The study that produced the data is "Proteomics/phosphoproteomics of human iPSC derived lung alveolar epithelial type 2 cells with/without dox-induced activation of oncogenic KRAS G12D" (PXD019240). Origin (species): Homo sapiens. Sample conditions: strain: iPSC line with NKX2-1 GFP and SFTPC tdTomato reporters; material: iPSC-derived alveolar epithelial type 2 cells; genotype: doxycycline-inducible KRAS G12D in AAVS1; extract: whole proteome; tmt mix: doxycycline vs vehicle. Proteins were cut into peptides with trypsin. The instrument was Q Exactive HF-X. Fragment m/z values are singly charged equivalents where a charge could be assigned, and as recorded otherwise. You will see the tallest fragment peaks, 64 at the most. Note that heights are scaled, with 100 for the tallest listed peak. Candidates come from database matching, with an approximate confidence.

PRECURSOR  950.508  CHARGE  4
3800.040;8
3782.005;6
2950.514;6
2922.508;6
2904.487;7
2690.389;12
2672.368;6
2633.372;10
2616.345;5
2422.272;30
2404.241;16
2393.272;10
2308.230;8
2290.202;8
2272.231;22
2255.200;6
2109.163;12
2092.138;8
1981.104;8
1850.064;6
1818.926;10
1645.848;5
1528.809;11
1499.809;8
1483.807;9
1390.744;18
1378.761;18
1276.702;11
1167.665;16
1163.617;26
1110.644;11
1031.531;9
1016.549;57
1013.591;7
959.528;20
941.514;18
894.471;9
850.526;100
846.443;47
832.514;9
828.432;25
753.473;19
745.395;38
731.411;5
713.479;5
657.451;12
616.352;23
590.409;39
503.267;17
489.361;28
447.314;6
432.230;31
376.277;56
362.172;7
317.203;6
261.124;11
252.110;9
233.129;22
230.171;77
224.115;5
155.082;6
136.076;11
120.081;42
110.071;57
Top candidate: (tmt)-SDALETLGFLNHYQMK(tmt)NPNGPYPYTLK(tmt)
ID confidence: confident, 99%
Mods: a TMT 6/10/11-plex tag on the N-terminus, a TMT 6/10/11-plex tag on K16 and a TMT 6/10/11-plex tag on K27; Calculated mass: 3798.0060 Da; Intensity explained: 84%; Cleavages seen: 24 of 26; Protein match: Heterogeneous nuclear ribonucleoprotein L (HNRNPL, P14866)
Explained peaks: y1 at 376.277, y2 at 489.361, y3 at 590.409, y4 at 753.473, y5 at 850.526, y6 at 1013.591, y7 at 1110.644, y8 at 1167.665, y10 at 1378.761, y12 at 1850.064, y13 at 1981.104, y14 at 2109.163, y15 at 2272.231, b1 at 317.203, b2 at 432.230, b3 at 503.267, b4 at 616.352, b5 at 745.395, b6 at 846.443, b7 at 959.528, b8 at 1016.549, b9 at 1163.617, b10 at 1276.702, b11 at 1390.744, b14 at 1818.926, y5-H2O at 832.514, y14-NH3 at 2092.138, y15-NH3 at 2255.200, b6-H2O at 828.432, b7-H2O at 941.514, b16-NH3 at 2290.202, b17-NH3 at 2404.241, b20-NH3 at 2672.368, internal GP at 155.082, internal NH-CO at 224.115, internal PY-CO at 233.129, internal NH at 252.110, internal PY at 261.124, internal PYT at 362.172, internal QMK(tmt)N at 731.411, H immonium at 110.071, F immonium at 120.081, Y immonium at 136.076, tag ion at 230.171